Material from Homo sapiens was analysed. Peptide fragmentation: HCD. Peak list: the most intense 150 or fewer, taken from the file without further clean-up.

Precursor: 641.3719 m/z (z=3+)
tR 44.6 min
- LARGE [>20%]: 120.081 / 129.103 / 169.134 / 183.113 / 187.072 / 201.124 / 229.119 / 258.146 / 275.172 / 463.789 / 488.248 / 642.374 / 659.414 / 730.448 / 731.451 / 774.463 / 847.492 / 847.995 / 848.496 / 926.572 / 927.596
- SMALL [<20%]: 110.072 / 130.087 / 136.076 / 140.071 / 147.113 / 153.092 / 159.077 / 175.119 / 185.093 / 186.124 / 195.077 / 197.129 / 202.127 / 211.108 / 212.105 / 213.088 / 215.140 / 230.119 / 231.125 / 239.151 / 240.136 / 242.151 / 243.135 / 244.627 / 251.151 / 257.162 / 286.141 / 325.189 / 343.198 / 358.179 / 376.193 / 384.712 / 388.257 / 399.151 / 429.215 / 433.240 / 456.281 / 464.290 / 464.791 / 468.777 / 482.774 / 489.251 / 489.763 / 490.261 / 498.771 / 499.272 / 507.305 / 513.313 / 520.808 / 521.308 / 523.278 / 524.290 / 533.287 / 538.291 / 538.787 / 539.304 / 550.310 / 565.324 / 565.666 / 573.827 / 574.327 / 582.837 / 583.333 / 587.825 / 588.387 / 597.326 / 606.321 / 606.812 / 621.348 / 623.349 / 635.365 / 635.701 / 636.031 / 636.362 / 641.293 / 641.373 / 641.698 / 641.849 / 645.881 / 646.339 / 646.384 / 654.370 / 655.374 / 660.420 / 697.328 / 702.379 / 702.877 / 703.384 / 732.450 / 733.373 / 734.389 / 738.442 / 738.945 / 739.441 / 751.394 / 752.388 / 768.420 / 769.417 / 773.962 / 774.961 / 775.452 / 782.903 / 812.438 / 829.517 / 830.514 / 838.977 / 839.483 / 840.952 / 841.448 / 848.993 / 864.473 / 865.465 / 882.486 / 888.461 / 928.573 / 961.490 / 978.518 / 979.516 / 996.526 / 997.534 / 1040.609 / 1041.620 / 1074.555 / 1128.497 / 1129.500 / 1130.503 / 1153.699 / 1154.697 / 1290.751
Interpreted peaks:
730.448 y7
926.572 y9
731.451 y7 iso1
129.103 y1-H2O
463.789 y9++
659.414 y6
258.146 y2-NH3
275.172 y2
751.394 b6-H2O
1040.609 y10
635.365 p-H2O+++
464.290 y9++ iso1
538.291 b9-H2O++
489.763 b8-H2O++
257.162 y2-H2O
388.257 y3
635.701 p-H2O+++ iso1
490.261 b8-H2O++ iso1
498.771 b8++
829.517 y8
147.113 y1
996.526 b8
978.518 b8-H2O
110.072 H immonium
660.420 y6 iso1
703.384 b13-H2O++ iso2
1041.620 y10 iso1
538.787 b9-H2O++ iso1
732.450 y7 iso2
645.881 y12++
136.076 Y immonium
343.198 internal AASL
636.362 p-H2O+++ iso3
636.031 p-H2O+++ iso2
882.486 b7
587.825 b10-H2O++
641.373 p+++
242.151 internal VAA
702.379 b13-H2O++
499.272 b8++ iso1
979.516 b8-H2O iso1
325.189 internal INP
830.514 y8 iso1
1153.699 y11
702.877 b13-H2O++ iso1
464.791 y9++ iso2
521.308 y10++ iso1
997.534 b8 iso1
520.808 y10++
130.087 y1-NH3
646.384 y12++ iso1
1154.697 y11 iso1
1290.751 y12
865.465 b7-NH3
864.473 b7-H2O
623.349 b11-H2O++
Top hit: [Carbamyl]-YSIPKHINPVAASLIQK
Assignment confidence: 99%
Mods: carbamylation on the N-terminus; Calculated mass: 1921.0785 Da; Explained intensity: 39%; Backbone bonds with an ion: 10 of 16; Precursor neutral mass: 1921.094 Da; Stretches of unproven order: Y1-K5, A12-L14